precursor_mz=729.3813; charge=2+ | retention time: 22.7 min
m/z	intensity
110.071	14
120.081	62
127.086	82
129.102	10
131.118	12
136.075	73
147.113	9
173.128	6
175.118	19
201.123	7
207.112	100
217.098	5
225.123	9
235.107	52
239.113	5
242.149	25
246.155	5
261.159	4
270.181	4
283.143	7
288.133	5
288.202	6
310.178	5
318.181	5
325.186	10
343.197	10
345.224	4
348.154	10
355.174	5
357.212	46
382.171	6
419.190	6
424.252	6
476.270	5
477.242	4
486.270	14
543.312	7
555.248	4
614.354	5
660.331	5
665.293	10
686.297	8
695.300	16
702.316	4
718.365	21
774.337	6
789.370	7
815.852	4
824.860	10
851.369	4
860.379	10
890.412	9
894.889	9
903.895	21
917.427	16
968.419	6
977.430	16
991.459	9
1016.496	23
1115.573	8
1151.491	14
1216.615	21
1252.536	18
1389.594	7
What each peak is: b2+ (242.149), y8+ (1016.496), y10+ (1216.615), y1+ (175.118), y7+ (917.427), b3-H2O+ (325.186), b3+ (343.197), b2-NH3+ (225.123), y9+ (1115.573), y6+ (789.370), b4-H2O+ (424.252), y2+ (288.202), y5+ (660.331)
Leading candidate: LQTVVQENEELR (confidence 99%)
Modified residues: none
Monoisotopic mass: 1456.7522 Da
Cleavages seen: 8 of 11
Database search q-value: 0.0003
Observed mass: 1456.748 Da
Stretches of unproven order: L1-Q2, N8-E10
Likely co-fragmented peptide: AYFSATSAHTC[+57.0215]TGDGNAMVAR [z=3] - b2+ (235.107), y2+ (246.155), y3+ (345.224), y7+ (718.365), y9+ (890.412), y10+ (991.459), y11+ (1151.491), y12+ (1252.536), y13+ (1389.594)

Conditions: Organism(s): Arabidopsis thaliana. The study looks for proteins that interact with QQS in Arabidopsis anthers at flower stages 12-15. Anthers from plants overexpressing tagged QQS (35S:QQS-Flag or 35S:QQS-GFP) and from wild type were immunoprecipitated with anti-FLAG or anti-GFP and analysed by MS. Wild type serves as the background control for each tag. Conditions of this sample: material: anthers; time: flower stage 12-15; genotype: QQS overexpression (35S:QQS-Flag); extract: anti-FLAG immunoprecipitation. Proteolytic enzyme: trypsin. The measurements used LTQ as the mass spectrometer and HCD for fragmentation.